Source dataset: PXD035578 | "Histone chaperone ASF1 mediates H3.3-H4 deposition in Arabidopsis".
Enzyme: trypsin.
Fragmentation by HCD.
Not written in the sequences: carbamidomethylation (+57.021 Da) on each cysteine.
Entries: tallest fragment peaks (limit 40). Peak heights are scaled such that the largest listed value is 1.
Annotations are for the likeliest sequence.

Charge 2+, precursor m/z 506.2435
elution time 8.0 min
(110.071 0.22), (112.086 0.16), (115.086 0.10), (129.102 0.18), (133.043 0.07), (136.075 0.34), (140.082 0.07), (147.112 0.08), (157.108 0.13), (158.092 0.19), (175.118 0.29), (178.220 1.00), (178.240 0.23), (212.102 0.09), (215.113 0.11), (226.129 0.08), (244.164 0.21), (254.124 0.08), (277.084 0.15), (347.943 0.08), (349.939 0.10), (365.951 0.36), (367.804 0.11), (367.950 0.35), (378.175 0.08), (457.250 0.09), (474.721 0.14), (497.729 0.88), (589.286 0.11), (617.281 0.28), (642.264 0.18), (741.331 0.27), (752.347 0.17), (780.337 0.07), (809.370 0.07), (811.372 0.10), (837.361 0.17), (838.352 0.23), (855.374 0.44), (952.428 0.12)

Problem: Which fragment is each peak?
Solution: 175.118 = y1, 642.264 = y5, 741.331 = y6, 855.374 = y7, 457.250 = b4, 617.281 = b5, 780.337 = b6, 837.361 = b7, 157.108 = y1-H2O, 158.092 = y1-NH3, 215.113 = y2-NH3, 378.175 = y3-NH3, 838.352 = y7-NH3, 254.124 = b2-NH3, 589.286 = a5, 752.347 = a6, 809.370 = a7, 497.729 = precursor-NH3²⁺, 112.086 = imm. R-NH3, 133.043 = imm. C(cam), 136.075 = imm. Y

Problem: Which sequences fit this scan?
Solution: RNVSCYGR
Estimated probability: 0.99

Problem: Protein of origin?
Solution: Sucrose-phosphate synthase 1 (SPS1, Q94BT0), residues 415 to 422.

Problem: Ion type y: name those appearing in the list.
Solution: y1, y5, y6 and y7.